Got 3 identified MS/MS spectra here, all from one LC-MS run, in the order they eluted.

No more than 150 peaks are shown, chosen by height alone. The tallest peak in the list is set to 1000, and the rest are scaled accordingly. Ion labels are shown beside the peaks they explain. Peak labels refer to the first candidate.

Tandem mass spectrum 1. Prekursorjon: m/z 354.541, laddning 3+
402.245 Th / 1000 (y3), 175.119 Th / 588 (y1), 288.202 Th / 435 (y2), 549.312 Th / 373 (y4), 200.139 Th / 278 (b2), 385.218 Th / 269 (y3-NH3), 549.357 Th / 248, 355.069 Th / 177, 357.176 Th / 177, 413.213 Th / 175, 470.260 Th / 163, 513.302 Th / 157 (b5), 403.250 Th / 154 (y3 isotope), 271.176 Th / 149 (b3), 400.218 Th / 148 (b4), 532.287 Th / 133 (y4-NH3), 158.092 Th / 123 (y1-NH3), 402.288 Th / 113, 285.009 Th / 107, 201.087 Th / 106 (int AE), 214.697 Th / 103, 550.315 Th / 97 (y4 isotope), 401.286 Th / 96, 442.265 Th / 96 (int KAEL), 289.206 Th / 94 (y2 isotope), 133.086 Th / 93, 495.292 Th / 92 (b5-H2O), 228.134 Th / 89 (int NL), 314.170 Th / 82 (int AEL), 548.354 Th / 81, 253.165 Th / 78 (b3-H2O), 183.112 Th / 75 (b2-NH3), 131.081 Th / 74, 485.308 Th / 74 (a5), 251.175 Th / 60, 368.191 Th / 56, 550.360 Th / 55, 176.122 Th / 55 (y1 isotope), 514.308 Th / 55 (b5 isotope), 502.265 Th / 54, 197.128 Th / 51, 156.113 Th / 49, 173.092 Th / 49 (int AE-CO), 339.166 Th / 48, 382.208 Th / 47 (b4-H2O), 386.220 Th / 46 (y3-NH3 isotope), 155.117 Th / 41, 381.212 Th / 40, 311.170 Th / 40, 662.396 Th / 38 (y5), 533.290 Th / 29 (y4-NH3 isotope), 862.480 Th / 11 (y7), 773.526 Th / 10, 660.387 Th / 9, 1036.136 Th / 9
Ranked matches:
1. AKAELFNLR - near certain
Calculated monoisotopic mass: 1060.6029 Da; Intensity explained: 70%; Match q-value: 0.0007; Stretches of unproven order: A1-K2

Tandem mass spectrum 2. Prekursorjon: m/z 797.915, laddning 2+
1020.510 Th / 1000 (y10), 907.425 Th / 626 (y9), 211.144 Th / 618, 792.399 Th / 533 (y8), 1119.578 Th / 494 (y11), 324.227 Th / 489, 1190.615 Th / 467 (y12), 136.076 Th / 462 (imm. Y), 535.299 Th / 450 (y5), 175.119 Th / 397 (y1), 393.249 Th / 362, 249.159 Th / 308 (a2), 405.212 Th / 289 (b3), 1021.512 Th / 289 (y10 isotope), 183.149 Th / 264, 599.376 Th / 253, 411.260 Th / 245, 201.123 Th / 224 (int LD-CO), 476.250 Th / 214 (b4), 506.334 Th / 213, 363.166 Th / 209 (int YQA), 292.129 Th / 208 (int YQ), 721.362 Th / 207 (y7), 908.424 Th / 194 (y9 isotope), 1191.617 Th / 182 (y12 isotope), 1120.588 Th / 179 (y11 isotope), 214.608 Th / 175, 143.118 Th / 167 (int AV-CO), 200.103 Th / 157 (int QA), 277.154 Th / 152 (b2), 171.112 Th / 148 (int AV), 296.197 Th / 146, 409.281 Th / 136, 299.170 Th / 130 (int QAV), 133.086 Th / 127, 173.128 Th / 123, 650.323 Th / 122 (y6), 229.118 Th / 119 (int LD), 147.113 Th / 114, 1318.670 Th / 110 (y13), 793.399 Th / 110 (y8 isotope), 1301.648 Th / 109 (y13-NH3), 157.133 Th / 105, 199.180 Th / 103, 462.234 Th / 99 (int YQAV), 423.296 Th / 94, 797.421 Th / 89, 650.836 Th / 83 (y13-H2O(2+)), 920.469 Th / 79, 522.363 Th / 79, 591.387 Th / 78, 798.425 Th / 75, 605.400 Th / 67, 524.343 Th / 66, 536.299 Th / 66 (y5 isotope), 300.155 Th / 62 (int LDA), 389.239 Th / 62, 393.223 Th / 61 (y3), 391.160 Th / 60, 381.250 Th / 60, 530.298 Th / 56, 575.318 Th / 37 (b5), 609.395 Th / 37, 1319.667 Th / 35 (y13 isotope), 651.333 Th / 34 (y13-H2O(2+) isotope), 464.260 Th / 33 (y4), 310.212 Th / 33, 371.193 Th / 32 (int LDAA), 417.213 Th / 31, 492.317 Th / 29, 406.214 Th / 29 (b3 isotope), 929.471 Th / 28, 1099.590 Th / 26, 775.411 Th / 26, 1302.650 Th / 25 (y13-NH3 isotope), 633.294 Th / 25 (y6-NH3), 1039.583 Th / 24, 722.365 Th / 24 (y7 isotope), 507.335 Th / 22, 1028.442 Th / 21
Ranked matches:
1. IYQAVLDAADAAFAR - near certain
Calculated monoisotopic mass: 1593.8151 Da; Intensity explained: 66%; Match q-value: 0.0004; Stretches of unproven order: I1-Y2, F13-A14

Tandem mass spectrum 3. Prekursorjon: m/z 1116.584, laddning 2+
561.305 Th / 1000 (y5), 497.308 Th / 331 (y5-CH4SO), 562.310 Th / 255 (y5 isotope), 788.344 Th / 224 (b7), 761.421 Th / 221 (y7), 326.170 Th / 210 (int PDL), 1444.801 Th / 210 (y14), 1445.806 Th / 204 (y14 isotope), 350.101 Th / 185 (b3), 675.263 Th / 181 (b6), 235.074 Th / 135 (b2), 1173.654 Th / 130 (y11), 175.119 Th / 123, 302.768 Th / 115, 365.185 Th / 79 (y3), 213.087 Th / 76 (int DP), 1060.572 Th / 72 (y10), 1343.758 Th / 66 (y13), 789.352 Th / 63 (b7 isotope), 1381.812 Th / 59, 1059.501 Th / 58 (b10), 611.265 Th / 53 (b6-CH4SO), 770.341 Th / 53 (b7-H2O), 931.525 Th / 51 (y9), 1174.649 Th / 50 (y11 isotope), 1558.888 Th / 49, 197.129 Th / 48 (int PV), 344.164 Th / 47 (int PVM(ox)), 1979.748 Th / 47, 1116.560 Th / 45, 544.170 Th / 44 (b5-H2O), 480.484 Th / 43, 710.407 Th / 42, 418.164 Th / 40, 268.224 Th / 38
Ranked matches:
1. M(ox)SDPDLITGIIEAVSIPVM(ox)AK - near certain
Calculated monoisotopic mass: 2231.1429 Da; Intensity explained: 87%; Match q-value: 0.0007; Stretches of unproven order: M1-S2, P4-L6, G9-I10, A13-V14, S15-I16, P17-V18, M19-K21

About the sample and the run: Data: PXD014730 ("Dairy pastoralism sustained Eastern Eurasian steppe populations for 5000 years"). Ancient dental calculus from individuals at archaeological sites in the Eastern Eurasian steppe was analysed by shotgun proteomics to detect dietary milk proteins. The aim was to date the onset of ruminant and horse dairying across about 5000 years. The sample: organism: Homo sapiens (ancient); material: dental calculus; extract: demineralized, SP3 protein extraction. Enzymatic digestion was performed using trypsin. Note that the instrument was Q Exactive.